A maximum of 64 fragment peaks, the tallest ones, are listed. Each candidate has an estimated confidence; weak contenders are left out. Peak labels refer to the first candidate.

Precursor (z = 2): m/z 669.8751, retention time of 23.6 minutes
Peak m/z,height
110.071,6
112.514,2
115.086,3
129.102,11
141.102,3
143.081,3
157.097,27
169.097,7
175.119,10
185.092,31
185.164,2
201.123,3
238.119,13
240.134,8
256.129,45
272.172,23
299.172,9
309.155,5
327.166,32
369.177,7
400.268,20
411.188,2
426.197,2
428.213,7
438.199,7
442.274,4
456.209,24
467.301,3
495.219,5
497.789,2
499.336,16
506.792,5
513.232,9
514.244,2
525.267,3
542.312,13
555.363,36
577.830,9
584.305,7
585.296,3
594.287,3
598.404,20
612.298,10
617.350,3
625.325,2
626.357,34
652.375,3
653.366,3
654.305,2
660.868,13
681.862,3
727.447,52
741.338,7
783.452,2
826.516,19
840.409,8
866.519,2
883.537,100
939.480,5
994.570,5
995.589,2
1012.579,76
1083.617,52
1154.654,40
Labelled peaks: 115.086 internal-AA-CO, 141.102 internal-PA-CO, 143.081 internal-AA, 157.097 a2, 169.097 internal-PA, 175.119 y1, 185.092 b2, 238.119 b3-H2O, 240.134 internal-PAA, 256.129 b3, 272.172 y2, 299.172 a4, 309.155 b4-H2O, 327.166 b4, 369.177 internal-PAAE, 400.268 y3, 426.197 internal-PAAEG, 428.213 a5, 438.199 b5-H2O, 442.274 y8++, 456.209 b5, 495.219 b6-H2O, 497.789 y9-H2O++, 499.336 y4, 506.792 y9++, 513.232 b6, 525.267 internal-PAAEGV, 542.312 y10++, 577.830 y11++, 584.305 a7, 594.287 b7-H2O, 598.404 y5, 612.298 b7, 617.350 y12-H2O++, 626.357 y12++, 660.868 parent-H2O++, 727.447 y6, 741.338 b8, 826.516 y7, 840.409 b9, 883.537 y8, 939.480 b10, 994.570 y9-H2O, 1012.579 y9, 1083.617 y10, 1154.654 y11
Candidates, best first:
#1 SPAAEGVEVVKPR - 0.99
Modifications: none | Molecular formula: C58H99N17O19 | Theoretical neutral mass: 1337.7303 Da | Precursor mass error: +4.0 ppm | Intensity explained: 90% | Bond coverage: 12 of 12 | Source protein: Uncharacterized protein (Amuc_0126, B2ULS6) | Position in protein: 35-47 | Taxon: Akkermansia muciniphila | Neutral mass: 1337.736 Da | Peptide ends: one end was not made by the enzyme

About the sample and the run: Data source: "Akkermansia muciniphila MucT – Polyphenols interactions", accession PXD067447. The sample was sourced from Akkermansia muciniphila ATCC BAA-835. Digestion protease: trypsin. Spectra were recorded on Orbitrap Exploris 480 using HCD fragmentation.